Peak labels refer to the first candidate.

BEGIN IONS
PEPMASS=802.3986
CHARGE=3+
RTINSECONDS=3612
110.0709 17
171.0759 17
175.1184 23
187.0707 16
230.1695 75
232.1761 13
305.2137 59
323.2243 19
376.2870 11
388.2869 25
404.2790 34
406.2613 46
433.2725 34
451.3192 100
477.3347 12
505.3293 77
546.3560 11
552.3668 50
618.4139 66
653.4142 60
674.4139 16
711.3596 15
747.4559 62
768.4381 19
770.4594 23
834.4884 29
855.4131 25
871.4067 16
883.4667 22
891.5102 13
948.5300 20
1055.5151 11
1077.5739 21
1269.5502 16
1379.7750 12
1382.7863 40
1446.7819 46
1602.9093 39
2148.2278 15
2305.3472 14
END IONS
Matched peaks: 187.0707 (int(GE)), 305.2137 (whole tag), 406.2613 (b1+), 451.3192 (y1+), 477.3347 (a2+), 505.3293 (b2+), 552.3668 (y2+), 618.4139 (b3+), 653.4142 (y3+), 747.4559 (b4+), 768.4381 (y4+), 834.4884 (b5+), 883.4667 (y5+), 891.5102 (b6+), 948.5300 (b7+), 1055.5151 (y7+), 1077.5739 (b8+)
Putative peptide: [TMTpro]-TVLESGGETGDGDN[Deamidated]DTTK[TMTpro] (prob. 99%)
Modifications: a TMTpro tag on the N-terminus, deamidation on N14 and a TMTpro tag on K18
Chemical formula: C86[13C]14H163N21[15N]4O42
Calculated mass: 2404.1739 Da
Precursor error: +0.0 ppm
Explained intensity: 55%
Bond coverage: 14 of 17
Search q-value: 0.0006
Protein match: H/ACA ribonucleoprotein complex subunit DKC1 (Dkc1, Q9ESX5)
Residues: 477-494
Taxon: Mus musculus
Precursor neutral mass: 2404.174 Da

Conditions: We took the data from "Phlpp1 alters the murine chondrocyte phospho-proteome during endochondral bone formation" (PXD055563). The sample was taken from Mus musculus. Recorded for this sample: material: chondrocytes; extract: total protein (unenriched); fraction: 01. The protein sample was treated with trypsin for digestion. Which instrument? Orbitrap Fusion Lumos.